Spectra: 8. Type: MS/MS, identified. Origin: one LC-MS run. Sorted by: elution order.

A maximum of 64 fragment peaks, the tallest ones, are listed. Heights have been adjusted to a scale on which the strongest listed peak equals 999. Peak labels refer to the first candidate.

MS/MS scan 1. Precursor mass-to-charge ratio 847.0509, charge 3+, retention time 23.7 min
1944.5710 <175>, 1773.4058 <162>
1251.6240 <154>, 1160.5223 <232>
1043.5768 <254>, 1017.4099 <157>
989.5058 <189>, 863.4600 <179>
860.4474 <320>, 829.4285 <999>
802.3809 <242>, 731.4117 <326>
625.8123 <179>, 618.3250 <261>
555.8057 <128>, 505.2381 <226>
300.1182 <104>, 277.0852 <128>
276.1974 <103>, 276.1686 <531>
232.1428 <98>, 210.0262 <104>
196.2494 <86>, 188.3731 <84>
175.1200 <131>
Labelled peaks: y(2)+ 276.1686 | y(6)+ 731.4117 | y(7)+ 860.4474 | y(5)+ 618.3250 | b(7)+ 802.3809 | y(4)+ 505.2381 | y(8)+ 989.5058 | y(1)+ 175.1200 | int. M(+15.99)E 277.0852
Ranking:
1. KREEGSDIEDEDM(+15.99)EELLNDTR (prob. 0.90)
Cleavages seen: 8 of 20
Order not fixed by the main ion series: K1-D7, I8-M13, N18-D19

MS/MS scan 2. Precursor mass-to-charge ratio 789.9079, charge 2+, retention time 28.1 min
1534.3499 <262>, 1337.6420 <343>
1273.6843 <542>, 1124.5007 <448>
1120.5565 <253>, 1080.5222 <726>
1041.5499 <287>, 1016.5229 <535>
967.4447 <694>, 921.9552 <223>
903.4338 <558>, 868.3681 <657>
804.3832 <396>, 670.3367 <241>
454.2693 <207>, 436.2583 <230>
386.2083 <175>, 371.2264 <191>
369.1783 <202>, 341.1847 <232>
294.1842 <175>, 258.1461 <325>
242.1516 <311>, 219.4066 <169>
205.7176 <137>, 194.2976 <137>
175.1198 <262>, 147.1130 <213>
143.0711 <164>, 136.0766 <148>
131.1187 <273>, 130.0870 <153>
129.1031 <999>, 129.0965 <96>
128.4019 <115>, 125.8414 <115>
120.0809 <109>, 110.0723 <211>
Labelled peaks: y(9)+ 1080.5222 | y(8)+ 967.4447 | y(7)+ 868.3681 | y(8)-CH4SO+ 903.4338 | y(9)-CH4SO+ 1016.5229 | int. SGI 258.1461 | b(2)+ 242.1516 | y(1)+ 175.1198 | b(4)-NH3+ 369.1783 | b(4)+ 386.2083
Ranking:
1. LQSGILVC(+57.02)TDVM(+15.99)AR (prob. 0.90)
Cleavages seen: 6 of 13
Order not fixed by the main ion series: L1-Q2, S3-G4, C8-A13

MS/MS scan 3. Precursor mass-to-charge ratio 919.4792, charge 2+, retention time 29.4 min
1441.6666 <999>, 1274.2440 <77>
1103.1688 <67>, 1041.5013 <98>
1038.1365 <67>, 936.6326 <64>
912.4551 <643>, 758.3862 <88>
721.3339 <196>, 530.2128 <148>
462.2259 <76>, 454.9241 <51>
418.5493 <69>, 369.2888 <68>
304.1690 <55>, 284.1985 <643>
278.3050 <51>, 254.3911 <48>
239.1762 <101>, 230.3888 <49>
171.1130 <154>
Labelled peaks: y(14)+ 1441.6666 | y(9)+ 912.4551 | b(3)+ 284.1985 | y(14)++ 721.3339 | b(2)+ 171.1130 | int. PSSEE 530.2128 | y(10)+ 1041.5013 | y(7)+ 758.3862 | y(4)+ 462.2259
Ranking:
1. GLLLPSSEEPGPAQEASR (prob. 0.90)
Cleavages seen: 7 of 17
Order not fixed by the main ion series: G1-L2, P5-E8, P10-G11, P12-Q14, E15-R18

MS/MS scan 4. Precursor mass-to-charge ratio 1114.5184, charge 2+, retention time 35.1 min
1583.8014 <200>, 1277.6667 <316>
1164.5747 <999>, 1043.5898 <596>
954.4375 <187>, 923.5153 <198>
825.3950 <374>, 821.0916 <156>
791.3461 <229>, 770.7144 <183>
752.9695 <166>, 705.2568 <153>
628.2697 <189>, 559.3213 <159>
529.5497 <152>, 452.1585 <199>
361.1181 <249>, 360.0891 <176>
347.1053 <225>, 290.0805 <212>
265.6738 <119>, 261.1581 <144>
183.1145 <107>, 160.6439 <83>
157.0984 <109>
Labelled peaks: y(9)+ 1164.5747 | y(6)+ 825.3950 | y(10)+ 1277.6667 | int. C(+57.02)EA 361.1181 | int. PLEC(+57.02)QY 791.3461 | int. GEC(+57.02) 347.1053 | y(7)+ 954.4375 | y(2)+ 261.1581 | b(2)+ 157.0984
Ranking:
1. VGEC(+57.02)EASAM(+15.99)LPLEC(+57.02)QYLNK (prob. 0.90)
Cleavages seen: 6 of 18
Order not fixed by the main ion series: V1-G2, E3-M9, P11-L12, C14-L17, N18-K19

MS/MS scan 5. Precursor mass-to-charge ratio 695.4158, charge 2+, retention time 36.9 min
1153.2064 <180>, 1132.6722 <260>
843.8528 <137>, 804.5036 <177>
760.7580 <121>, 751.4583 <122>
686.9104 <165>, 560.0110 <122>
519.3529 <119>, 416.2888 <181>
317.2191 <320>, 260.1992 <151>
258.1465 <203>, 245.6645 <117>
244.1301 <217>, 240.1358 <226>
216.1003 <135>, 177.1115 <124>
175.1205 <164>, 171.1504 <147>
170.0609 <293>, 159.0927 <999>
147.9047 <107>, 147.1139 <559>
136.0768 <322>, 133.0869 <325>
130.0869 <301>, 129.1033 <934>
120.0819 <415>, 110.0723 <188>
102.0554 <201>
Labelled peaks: y(1)-H2O+ 129.1033 | y(1)+ 147.1139 | Imm-F 120.0819 | y(3)+ 317.2191 | y(1)-NH3+ 130.0869 | y(10)+ 1132.6722 | b(2)-H2O+ 240.1358 | b(2)+ 258.1465 | Imm-E 102.0554 | y(4)+ 416.2888 | y(7)+ 804.5036 | y(2)+ 260.1992
Ranking:
1. KETNIQLFVGLK (prob. 0.99)
Cleavages seen: 6 of 11
Order not fixed by the main ion series: K1-E2, T3-I5, Q6-F8

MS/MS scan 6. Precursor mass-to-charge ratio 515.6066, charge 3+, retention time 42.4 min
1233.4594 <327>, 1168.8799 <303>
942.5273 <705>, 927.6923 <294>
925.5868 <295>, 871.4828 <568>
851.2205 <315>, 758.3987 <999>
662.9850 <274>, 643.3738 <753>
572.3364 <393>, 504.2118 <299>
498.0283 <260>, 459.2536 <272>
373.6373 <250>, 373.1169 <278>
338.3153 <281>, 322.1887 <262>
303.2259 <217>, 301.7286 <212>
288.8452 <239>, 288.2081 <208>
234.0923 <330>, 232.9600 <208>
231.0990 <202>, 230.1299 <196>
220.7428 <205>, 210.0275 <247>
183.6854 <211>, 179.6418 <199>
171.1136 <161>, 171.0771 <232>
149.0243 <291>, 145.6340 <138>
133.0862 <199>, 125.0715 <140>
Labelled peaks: y(6)+ 758.3987 | y(5)+ 643.3738 | y(8)+ 942.5273 | y(7)+ 871.4828 | y(4)+ 572.3364 | a(2)+ 234.0923 | b(4)+ 504.2118 | b(3)-H2O+ 373.1169 | y(3)+ 459.2536 | y(2)+ 322.1887 | int. TE 231.0990 | y(3)++ 230.1299 | int. VA 171.1136
Ranking:
1. C(+57.02)TEIVAIDALHFR (prob. 0.99)
Cleavages seen: 8 of 12
Order not fixed by the main ion series: C1-I4, F12-R13

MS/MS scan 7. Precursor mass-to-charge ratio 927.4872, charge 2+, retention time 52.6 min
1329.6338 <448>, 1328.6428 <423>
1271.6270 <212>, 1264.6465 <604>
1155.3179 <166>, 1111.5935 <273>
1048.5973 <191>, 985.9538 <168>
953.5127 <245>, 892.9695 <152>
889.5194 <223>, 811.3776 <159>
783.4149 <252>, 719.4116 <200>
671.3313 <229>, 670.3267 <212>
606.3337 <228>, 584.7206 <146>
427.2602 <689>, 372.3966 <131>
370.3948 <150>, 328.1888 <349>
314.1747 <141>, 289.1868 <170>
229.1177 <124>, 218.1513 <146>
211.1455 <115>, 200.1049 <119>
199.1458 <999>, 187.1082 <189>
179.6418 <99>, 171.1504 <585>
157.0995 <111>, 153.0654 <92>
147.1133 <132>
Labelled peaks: b(2)+ 199.1458 | b(4)+ 427.2602 | y(13)-CH4SO+ 1264.6465 | a(2)+ 171.1504 | y(13)+ 1328.6428 | int. VLD 328.1888 | y(11)+ 1111.5935 | y(7)+ 783.4149 | y(9)+ 953.5127 | y(9)-CH4SO+ 889.5194 | y(6)+ 670.3267 | y(12)+ 1271.6270 | y(7)-CH4SO+ 719.4116 | y(3)+ 289.1868 | y(2)+ 218.1513 | y(1)+ 147.1133 | int. LD 229.1177 | int. VG 157.0995
Ranking:
1. VVLDVGC(+57.02)GTGILSM(+15.99)FAAK (prob. 0.99)
Cleavages seen: 11 of 17
Order not fixed by the main ion series: L3-D4, G8-T9, G10-I11, S13-F15

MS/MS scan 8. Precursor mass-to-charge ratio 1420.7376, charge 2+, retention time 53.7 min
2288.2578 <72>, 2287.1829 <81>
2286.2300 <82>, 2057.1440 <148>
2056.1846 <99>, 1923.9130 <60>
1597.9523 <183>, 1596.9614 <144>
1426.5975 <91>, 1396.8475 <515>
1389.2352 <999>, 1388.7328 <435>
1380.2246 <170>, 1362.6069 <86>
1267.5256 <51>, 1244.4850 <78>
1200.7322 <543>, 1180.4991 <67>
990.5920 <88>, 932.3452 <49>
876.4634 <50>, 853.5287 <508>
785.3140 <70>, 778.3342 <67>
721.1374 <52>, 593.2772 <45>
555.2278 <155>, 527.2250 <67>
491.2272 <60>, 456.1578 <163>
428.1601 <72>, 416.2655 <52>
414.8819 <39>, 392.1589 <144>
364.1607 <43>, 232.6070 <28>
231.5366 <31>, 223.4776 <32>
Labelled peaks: precursor-CH4SO++ iso1 1389.2352 | y(11)+ 1200.7322 | y(13)+ 1396.8475 | y(8)+ 853.5287 | precursor-CH4SO++ 1388.7328 | y(15)+ iso1 1597.9523 | b(3)+ 456.1578 | b(4)+ 555.2278 | b(3)-CH4SO+ 392.1589 | y(15)+ 1596.9614 | b(12)-H2O+ 1426.5975 | y(9)+ 990.5920 | y(21)+ 2286.2300 | b(10)+ 1244.4850 | a(3)+ 428.1601 | b(6)+ 785.3140 | b(10)-CH4SO+ 1180.4991 | b(7)-CH4SO+ 778.3342 | b(4)-CH4SO+ 491.2272 | y(4)+ 416.2655 | b(11)-CH4SO+ 1267.5256
Ranking:
1. (+42.01)-M(+15.99)EHVTEGSWESLPVPLHPQVLGALR (prob. 0.90)
Cleavages seen: 9 of 24
Order not fixed by the main ion series: M1-H3, T5-E6, G7-E10, S11-L12, P13-V14, P15-L16, P18-L21, G22-R25

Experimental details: The peptides come from proteins digested with trypsin. Instrument for these spectra: Q Exactive.